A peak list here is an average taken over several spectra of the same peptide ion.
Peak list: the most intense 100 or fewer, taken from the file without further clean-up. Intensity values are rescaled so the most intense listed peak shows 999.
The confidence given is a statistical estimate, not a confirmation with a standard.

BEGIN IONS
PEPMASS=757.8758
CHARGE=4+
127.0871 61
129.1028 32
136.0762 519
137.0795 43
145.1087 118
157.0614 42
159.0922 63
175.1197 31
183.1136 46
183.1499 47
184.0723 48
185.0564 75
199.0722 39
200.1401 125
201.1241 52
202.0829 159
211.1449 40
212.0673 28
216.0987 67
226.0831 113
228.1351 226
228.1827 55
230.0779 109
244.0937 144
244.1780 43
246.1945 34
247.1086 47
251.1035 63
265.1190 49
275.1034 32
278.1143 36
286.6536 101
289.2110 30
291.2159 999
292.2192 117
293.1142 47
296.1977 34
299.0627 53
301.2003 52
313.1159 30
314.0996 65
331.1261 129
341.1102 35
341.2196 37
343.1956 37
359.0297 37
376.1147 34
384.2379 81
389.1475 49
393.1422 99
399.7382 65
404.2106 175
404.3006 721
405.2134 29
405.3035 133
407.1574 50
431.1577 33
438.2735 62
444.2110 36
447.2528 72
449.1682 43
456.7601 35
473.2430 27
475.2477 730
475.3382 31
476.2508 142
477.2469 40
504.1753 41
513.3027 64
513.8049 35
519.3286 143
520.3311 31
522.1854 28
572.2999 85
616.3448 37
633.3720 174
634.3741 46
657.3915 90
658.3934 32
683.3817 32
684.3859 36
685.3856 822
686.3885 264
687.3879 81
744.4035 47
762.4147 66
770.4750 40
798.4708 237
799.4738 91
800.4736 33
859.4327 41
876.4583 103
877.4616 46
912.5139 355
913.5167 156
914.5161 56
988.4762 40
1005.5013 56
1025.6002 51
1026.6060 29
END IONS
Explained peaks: y1 291.2159; y2 404.3006; y3 519.3286; y4 633.3720; y5 762.4147; y6 876.4583; y7 1005.5013; b1 244.1780; b2 404.2106; b3 475.2477; b4 572.2999; b5 685.3856; b6 798.4708; b7 912.5139; b8 1025.6002; y4-17 616.3448; y5-18 744.4035; y6-17 859.4327; y7-17 988.4762; a3 447.2528; a5 657.3915; a6 770.4750; int. LS-18 183.1136; int. PL-28 183.1499; int. SN-18 184.0723; int. IN-28 200.1401; int. LS 201.1241; int. SN 202.0829; int. PL 211.1449; int. NE-28 216.0987; int. NE-18 226.0831; int. IN 228.1351; int. ND 230.0779; int. NE 244.0937; int. EY-28 265.1190; int. EY-18 275.1034; int. YN 278.1143; int. EY 293.1142; int. SNE-18 313.1159; int. SNE 331.1261; int. LIN 341.2196; int. NEY-18 389.1475; int. YND 393.1422; int. NEY 407.1574; int. PLIN 438.2735; int. LSNE 444.2110; int. EYND 522.1854; Y immonium 136.0762; whole tag 145.1087; Y immonium+i 137.0795; y1+i 292.2192; b2+i 405.2134; y2+i 405.3035; b3+i 476.2508; b3+2i 477.2469; y3+i 520.3311; y4+i 634.3741; a5+i 658.3934; b5+i 686.3885; b5+2i 687.3879; b6+i 799.4738; b6+2i 800.4736; y6+i 877.4616; b7+i 913.5167; b7+2i 914.5161; b8+i 1026.6060
Candidates, best first:
- [iTRAQ4plex]-VC[Carbamidomethyl]APLINILSNEYNDYENENDIK[iTRAQ4plex] (prob. 0.99)
Modifications: an iTRAQ 4-plex tag on the N-terminus, carbamidomethylation on C2 and an iTRAQ 4-plex tag on K23 | Formula: C126[13C]6H206N32[15N]2O45S | Calculated monoisotopic mass: 3027.4739 Da | Cleavages seen: 15 of 22 | Order not shown by the fragments: L9-Y16

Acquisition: The biological material was derived from Plasmodium falciparum. Ions fragmented via HCD.